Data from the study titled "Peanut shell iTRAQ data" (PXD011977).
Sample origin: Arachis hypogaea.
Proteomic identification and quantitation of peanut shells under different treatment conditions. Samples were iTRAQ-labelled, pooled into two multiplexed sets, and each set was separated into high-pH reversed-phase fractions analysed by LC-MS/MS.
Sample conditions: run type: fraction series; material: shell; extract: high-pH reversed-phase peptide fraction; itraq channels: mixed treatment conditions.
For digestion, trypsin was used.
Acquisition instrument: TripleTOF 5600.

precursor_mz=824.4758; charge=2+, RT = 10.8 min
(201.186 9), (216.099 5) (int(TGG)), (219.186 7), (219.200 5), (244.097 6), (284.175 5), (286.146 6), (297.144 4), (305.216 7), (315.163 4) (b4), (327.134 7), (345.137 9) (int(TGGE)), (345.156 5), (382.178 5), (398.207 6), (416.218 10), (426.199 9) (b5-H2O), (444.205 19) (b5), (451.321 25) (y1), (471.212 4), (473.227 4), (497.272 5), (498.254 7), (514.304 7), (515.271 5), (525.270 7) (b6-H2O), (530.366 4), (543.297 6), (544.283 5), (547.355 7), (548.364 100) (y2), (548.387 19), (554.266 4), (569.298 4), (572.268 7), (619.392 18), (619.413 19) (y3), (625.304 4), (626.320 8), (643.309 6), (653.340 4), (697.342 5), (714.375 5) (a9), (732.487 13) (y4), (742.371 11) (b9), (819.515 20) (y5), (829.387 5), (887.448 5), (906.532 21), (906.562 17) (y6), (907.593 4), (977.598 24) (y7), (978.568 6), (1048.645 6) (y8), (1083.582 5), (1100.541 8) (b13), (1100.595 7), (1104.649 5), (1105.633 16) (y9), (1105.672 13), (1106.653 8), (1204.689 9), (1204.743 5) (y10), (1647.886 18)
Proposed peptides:
1) VTGGEVGAASSLAPK(itraq8): secure
Modified residues: an iTRAQ 8-plex tag on K15 | Theoretical neutral mass: 1646.9146 Da | Precursor error: +13.6 ppm | Matched intensity: 50% | Cleavages seen: 11 of 14 | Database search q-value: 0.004 | Neutral mass: 1646.937 Da